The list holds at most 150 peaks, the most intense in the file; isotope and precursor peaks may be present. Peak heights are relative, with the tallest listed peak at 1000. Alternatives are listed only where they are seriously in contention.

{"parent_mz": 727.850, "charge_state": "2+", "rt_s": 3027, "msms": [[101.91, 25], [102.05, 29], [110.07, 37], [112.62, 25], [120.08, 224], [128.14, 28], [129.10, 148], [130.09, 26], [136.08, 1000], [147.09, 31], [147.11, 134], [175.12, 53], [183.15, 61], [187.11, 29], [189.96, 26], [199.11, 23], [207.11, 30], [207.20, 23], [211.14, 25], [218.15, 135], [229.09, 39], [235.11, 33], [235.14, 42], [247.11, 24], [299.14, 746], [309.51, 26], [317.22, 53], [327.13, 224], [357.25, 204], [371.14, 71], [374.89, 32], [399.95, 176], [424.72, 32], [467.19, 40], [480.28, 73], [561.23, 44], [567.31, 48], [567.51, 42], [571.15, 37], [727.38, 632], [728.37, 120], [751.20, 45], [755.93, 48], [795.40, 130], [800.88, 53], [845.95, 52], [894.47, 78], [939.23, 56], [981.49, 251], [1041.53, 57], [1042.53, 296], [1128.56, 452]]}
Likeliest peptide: YYFSVNNSYVAK
Probability: 99%
Monoisotopic mass: 1453.6878 Da
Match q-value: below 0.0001
Measured neutral mass: 1453.685 Da
Residues the ladder does not order: none
Labelled peaks: 120.08 is imm F, 129.10 is y1-H2O, 130.09 is y1-NH3, 136.08 is imm Y, 147.11 is y1, 187.11 is int. SV, 207.11 is int. FS-CO, 218.15 is y2, 229.09 is int. NN, 235.11 is int. FS, 299.14 is a2, 317.22 is y3, 327.13 is b2, 480.28 is y4, 561.23 is b4, 567.31 is y5, 795.40 is y7, 894.47 is y8, 981.49 is y9, 1128.56 is y10

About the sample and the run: Sample origin: Schistosoma mansoni. Sample details: material: esophageal fragment of adult worm; time: adult, 45 days after mouse infection. Digestion protease: trypsin. Data were collected on Q Exactive HF.